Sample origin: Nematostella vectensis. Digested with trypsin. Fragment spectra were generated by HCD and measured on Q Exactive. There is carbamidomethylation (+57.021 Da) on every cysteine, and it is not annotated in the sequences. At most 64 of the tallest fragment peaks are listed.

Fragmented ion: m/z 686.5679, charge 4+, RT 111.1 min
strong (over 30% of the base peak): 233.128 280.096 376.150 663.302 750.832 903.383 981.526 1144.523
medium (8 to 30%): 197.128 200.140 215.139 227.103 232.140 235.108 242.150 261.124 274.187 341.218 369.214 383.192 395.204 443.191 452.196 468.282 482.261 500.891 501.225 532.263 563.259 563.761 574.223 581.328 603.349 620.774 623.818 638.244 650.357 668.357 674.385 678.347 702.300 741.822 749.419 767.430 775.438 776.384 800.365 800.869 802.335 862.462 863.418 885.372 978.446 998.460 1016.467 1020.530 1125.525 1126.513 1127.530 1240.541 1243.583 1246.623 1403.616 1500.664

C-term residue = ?
Arginine (R).

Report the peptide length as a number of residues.
It has 23 residues.

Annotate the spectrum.
internal VP at 197.128, internal TL at 215.139, y2 at 232.140, internal PY-CO at 233.128, internal LQ at 242.150, internal PY at 261.124, internal LQV at 341.218, internal PYD at 376.150, y3 at 395.204, b8-H2O++ at 443.191, b8++ at 452.196, y12+++ at 500.891, y12+++ isotope at 501.225, y4 at 532.263, y9++ at 563.259, b10-H2O++ at 563.761, b5 at 574.223, y10++ at 620.774, internal PYDFD at 638.244, y5 at 663.302, y11++ at 702.300, y12-H2O++ at 741.822, y12++ at 750.832, y6 at 776.384, y13++ at 800.365, b14-H2O++ at 800.869, b7 at 802.335, y7 at 863.418, b8-H2O at 885.372, b8 at 903.383, y8 at 978.446, b9-H2O at 998.460, b9 at 1016.467, b10-H2O at 1126.513, b10 at 1144.523, y10 at 1240.541, y12 at 1500.664

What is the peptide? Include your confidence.
YSHGEIDTLQVPYDFDSIMHYGR, very strong

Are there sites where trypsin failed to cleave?
No, none.